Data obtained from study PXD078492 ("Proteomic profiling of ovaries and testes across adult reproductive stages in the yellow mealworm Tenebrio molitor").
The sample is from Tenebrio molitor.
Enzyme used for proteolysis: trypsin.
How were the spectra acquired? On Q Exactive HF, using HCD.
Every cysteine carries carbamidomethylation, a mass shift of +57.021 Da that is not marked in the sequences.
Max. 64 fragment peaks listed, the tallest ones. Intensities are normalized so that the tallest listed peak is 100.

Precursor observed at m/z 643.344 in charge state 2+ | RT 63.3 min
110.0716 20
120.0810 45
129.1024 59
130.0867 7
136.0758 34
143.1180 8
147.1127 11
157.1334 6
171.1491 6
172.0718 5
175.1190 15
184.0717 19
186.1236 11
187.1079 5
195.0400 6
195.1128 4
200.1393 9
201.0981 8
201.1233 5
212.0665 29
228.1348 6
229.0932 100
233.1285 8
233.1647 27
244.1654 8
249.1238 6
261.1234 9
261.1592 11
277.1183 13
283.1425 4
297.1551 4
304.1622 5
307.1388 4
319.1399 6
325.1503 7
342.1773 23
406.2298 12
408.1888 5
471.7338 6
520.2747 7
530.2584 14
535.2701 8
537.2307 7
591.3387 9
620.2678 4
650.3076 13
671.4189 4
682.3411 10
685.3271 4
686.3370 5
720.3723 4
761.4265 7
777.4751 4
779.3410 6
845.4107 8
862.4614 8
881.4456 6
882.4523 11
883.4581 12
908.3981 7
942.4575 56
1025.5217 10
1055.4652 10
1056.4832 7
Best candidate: FIYTGAITSNAK, probability 0.90
Mods: none
Elemental formula: C59H92N14O18
Monoisotopic mass: 1284.6714 Da
Matched intensity: 28%
Bonds covered: 4 of 11
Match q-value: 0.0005
Precursor neutral mass: 1284.673 Da
Interpreted peaks: 129.1024: y1-H2O | 120.0810: imm F | 136.0758: imm Y | 233.1647: a2 | 147.1127: y1 | 261.1592: b2 | 1025.5217: y10 | 200.1393: y2-H2O | 862.4614: y9 | 130.0867: y1-NH3 | 520.2747: y5 | 201.1233: y2-NH3
Likely co-fragmented peptide: NNIPYFETSAK/2 at m/z 642.32, with 229.0932: b2 | 342.1773: b3 | 406.2298: y4 | 535.2701: y5 | 682.3411: y6 | 942.4575: y8